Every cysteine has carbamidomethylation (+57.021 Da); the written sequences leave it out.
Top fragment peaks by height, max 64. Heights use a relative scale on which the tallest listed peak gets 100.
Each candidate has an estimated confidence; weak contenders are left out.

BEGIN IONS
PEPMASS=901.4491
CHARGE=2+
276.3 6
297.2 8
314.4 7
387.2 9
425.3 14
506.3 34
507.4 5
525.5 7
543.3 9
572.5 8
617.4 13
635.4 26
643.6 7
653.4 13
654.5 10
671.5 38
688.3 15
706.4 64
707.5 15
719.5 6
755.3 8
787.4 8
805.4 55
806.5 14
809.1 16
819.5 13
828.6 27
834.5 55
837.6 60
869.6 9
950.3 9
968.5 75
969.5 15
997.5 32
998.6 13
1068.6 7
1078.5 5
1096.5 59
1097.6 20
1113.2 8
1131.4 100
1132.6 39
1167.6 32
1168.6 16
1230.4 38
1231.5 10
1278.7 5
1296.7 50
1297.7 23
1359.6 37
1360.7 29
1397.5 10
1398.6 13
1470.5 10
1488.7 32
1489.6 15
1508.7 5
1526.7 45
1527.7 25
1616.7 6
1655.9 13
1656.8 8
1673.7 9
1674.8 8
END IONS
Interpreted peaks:
276.3,y2 +EK
506.3,y4 +TE
635.4,y5 +E
706.4,y6 +A
805.4,y7 +V
968.5,y8 +Y
1131.4,y9 +Y
1230.4,y10 +V
1359.6,y11 +E
1488.7,y12 +E
1616.7,y13 +K
809.1,y13++
1673.7,y14 +G
837.6,y14++
314.4,b3 +KGK
572.5,b5 +EE
671.5,b6 +V
834.5,b7 +Y
997.5,b8 +Y
1096.5,b9 +V
1167.6,b10 +A
1296.7,b11 +E
1397.5,b12 +T
1526.7,b13 +E
1655.9,b14 +E
387.2,y3-H2O
617.4,y5-H2O
688.3,y6-H2O
787.4,y7-H2O
297.2,b3-NH3
425.3,b4-H2O
653.4,b6-H2O
1078.5,b9-H2O
1278.7,b11-H2O
1508.7,b13-H2O
643.6,a6
1068.6,a9
828.6,b14++ or y14-H2O++
507.4,y4 13C
707.5,y6 13C
806.5,y7 13C
969.5,y8 13C
998.6,b8 13C
1097.6,b9 13C
1168.6,b10 13C
1231.5,y10 13C
1297.7,b11 13C
1360.7,y11 13C
1489.6,y12 13C
1527.7,b13 13C
1656.8,b14 13C
1674.8,y14 13C
Ranked matches:
- KGKEEVYYVAETEEK, probability 99%
Precursor mass error: +3.0 ppm
Share of listed intensity explained: 90%
Cleavages seen: 14 of 14
Protein match: Replication initiation factor RepA (repA, Q84BM6)
Protein positions: 32-46
Organism: Bacillus subtilis
Observed mass: 1800.884 Da
Residues the ladder does not order: none

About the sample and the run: Source species: Bacillus subtilis subsp. subtilis str. 168. Sample conditions: strain: 168; material: cells; medium: LB; extract: anti-FLAG affinity pull-down, in-gel tryptic digest. The proteins were cleaved with trypsin. Run on Q Exactive Plus. Fragment masses are of low resolution, good to about 0.5 m/z.